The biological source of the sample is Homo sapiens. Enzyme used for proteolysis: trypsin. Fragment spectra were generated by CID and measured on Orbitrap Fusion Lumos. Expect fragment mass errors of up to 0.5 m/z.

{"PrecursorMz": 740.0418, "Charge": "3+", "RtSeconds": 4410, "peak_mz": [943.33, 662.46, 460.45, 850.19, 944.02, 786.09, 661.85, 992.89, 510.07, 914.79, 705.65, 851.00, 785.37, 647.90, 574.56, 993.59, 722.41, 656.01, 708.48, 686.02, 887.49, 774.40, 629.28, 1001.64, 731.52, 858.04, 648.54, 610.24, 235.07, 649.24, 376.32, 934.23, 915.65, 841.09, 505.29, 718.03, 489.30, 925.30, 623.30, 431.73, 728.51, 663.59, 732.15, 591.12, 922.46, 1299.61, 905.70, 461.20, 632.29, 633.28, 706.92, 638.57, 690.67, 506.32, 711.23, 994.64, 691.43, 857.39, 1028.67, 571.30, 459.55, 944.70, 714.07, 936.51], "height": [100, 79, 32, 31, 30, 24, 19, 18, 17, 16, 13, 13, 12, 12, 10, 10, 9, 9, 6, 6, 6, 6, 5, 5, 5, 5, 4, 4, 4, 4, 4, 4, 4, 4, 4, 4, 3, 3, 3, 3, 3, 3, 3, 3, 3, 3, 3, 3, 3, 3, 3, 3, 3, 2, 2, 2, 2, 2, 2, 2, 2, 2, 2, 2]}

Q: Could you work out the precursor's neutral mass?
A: The m/z less the proton mass (1.00728), all multiplied by 3, is 2217.104 Da.

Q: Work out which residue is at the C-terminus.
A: Lysine, written K.

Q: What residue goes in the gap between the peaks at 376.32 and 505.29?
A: The residue matching the gap of 128.97 is glutamate (E), residue mass 129.04.

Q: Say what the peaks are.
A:
  376.32 y1 +K[TMT6plex]
  505.29 y2 +E
  460.45 y4²⁺ +GK[TMT6plex]
  510.07 y5²⁺ +V
  574.56 y6²⁺ +E
  647.90 y7²⁺ +F
  705.65 y8²⁺ +D
  785.37 y9²⁺ +C[Carbamidomethyl]
  850.19 y10²⁺ +E
  914.79 y11²⁺ +E
  943.33 y12²⁺ +G
  992.89 y13²⁺ +V
  662.46 y13³⁺
  235.07 b2 +YA
  649.24 b6
  1299.61 b11
  857.39 b13²⁺ +GK[TMT6plex]
  1001.64 y5-NH3
  656.01 y13-H2O³⁺

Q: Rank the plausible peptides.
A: YAVGEEC[Carbamidomethyl]DFEVGK[TMT6plex]EK[TMT6plex] (confidence 0.99)

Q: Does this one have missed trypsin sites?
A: missed=1; after K13.